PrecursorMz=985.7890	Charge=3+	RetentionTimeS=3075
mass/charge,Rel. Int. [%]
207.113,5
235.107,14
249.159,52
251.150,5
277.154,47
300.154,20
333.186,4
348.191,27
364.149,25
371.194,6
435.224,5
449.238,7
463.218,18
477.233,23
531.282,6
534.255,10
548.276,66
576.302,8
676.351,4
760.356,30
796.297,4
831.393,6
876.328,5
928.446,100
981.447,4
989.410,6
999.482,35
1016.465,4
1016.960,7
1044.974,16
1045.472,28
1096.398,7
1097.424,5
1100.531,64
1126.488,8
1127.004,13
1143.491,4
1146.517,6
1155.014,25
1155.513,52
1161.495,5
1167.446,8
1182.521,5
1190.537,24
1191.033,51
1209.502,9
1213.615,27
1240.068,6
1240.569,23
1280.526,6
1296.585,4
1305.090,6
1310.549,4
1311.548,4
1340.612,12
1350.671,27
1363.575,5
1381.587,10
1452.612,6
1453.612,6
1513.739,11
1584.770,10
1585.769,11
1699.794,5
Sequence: IYAEVAGYGC[+57.0215]TADAYHITAPAPDGSAASR
Match confidence: near certain, 99%
Mods: carbamidomethylation on C10; Theoretical neutral mass: 2954.3505 Da; Precursor mass error: -1.8 ppm; Explained intensity: 81%; Cleavages seen: 19 of 28; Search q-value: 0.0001; Protein match: 3-oxoacyl-[acyl-carrier-protein] synthase 2 (Moth_0950, Q2RJX3); Protein positions: 253-281; Species: Moorella thermoacetica
Explained peaks: 207.113 int YA-CO, 235.107 int YA, 249.159 a2, 251.150 int HI, 277.154 b2, 300.154 int AEV, 333.186 y3, 348.191 b3, 364.149 int YAE, 371.194 int AEVA, 449.238 a4, 463.218 int YAEV, 477.233 b4, 548.276 y6, 576.302 b5, 760.356 y8, 831.393 y9, 928.446 y10, 999.482 y11, 1016.465 y20^2, 1016.960 y20^2 isotope, 1044.974 y21^2, 1045.472 y21^2 isotope, 1100.531 y12, 1155.014 y23^2, 1155.513 y23^2 isotope, 1190.537 y24^2, 1191.033 y24^2 isotope, 1213.615 y13, 1240.068 y25^2, 1350.671 y14, 1513.739 y15, 1584.770 y16, 1585.769 y16 isotope, 1699.794 y17

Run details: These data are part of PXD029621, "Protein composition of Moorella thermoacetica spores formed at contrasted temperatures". The biological material was derived from Moorella thermoacetica ATCC 39073. Sample conditions: strain: ATCC 39073; material: spores; treatment: sporulation at 55 °C; medium: meat liver agar; extract: total spore protein extract. enzyme=trypsin. MS instrument: Exactive Plus | fragmentation: HCD.